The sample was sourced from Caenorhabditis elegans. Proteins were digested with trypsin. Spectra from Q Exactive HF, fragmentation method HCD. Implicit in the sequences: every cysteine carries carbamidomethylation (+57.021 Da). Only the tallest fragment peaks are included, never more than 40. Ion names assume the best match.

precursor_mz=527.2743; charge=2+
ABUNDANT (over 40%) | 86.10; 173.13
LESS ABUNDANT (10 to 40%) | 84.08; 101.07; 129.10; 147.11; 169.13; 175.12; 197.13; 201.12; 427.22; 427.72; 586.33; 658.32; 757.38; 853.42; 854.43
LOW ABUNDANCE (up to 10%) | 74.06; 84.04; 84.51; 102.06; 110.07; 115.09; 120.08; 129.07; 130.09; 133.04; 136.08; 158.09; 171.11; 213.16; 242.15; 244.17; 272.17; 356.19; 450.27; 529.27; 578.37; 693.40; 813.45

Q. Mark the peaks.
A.
| m/z | ion |
|---|---|
| 147.11 | y1 +K |
| 450.27 | y4 +FGV |
| 578.37 | y5 +K |
| 693.40 | y6 +D |
| 853.42 | y7 +C |
| 427.22 | y7++ |
| 201.12 | b2 +TV |
| 129.10 | y1-H2O |
| 130.09 | y1-NH3 |
| 74.06 | a1 |
| 173.13 | a2 |
| 84.08 | imm(K-NH3) |
| 120.08 | imm(F) |
| 133.04 | imm(C(cam)) |

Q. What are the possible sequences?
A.
- TVCDKFGVK (very strong, 99%)

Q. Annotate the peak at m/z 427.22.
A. The m/z 427.22 peak is y7++, meaning the last 7 residues (CDKFGVK), charge 2+.

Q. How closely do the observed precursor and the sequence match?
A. Against the calculated m/z of 527.2735, the error is +1.5 ppm.

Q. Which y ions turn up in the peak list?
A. y1, y4, y5, y6 and y7.